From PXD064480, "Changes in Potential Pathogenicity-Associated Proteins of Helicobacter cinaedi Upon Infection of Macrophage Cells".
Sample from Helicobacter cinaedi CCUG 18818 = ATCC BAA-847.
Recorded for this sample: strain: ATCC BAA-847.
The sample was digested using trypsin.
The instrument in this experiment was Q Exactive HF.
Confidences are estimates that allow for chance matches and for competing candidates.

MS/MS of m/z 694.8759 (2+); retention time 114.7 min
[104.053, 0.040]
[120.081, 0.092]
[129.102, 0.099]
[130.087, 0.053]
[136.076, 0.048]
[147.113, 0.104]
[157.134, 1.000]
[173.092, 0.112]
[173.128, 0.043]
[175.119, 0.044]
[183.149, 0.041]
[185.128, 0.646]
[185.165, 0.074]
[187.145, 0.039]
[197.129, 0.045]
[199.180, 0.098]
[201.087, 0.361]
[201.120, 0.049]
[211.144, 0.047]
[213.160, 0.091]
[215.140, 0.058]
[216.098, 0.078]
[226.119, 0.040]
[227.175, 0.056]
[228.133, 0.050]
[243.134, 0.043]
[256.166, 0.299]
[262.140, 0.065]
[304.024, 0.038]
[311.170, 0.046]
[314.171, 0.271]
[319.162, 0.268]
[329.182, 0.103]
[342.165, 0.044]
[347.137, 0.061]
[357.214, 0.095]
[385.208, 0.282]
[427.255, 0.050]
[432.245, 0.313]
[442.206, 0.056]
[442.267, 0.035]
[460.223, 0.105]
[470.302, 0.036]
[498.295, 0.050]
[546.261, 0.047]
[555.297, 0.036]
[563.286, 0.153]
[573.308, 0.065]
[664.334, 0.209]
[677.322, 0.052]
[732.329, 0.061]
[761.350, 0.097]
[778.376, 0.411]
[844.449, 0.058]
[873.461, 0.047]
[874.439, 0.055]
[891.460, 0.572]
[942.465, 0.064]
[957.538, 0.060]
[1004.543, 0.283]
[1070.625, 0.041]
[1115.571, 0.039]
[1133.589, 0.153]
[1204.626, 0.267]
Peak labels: y1 +K at 147.113 | y2 +D at 262.140 | y3 +G at 319.162 | y4 +I at 432.245 | y5 +M at 563.286 | y6 +T at 664.334 | y7 +N at 778.376 | y8 +I at 891.460 | y9 +I at 1004.543 | y10 +E at 1133.589 | y11 +A at 1204.626 | b2 +AI at 185.128 | b3 +A at 256.166 | b4 +E at 385.208 | b5 +I at 498.295 | y1-H2O at 129.102 | y1-NH3 at 130.087 | y5-NH3 at 546.261 | y7-NH3 at 761.350 | y8-NH3 at 874.439 | y10-H2O at 1115.571 | a2 at 157.134 | a4 at 357.214 | int AE-CO at 173.092 | int II-CO at 199.180 | int AE at 201.087 | int EI-CO at 215.140 | int NT at 216.098 | int II at 227.175 | int IN at 228.133 | int EI at 243.134 | int INT-H2O at 311.170 | int IAE at 314.171 | int INT at 329.182 | int NTM at 347.137 | int IAEI at 427.255 | int IINT at 442.267 | int INTM at 460.223 | Imm-M at 104.053
Ranked matches:
  AIAEIINTMIGDK, near certain, 99%
Modifications: none
Formula: C60H105N15O20S
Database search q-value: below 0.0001
Protein's organism: Helicobacter cinaedi
Precursor neutral mass: 1387.737 Da
Order taken from the database: A1-I2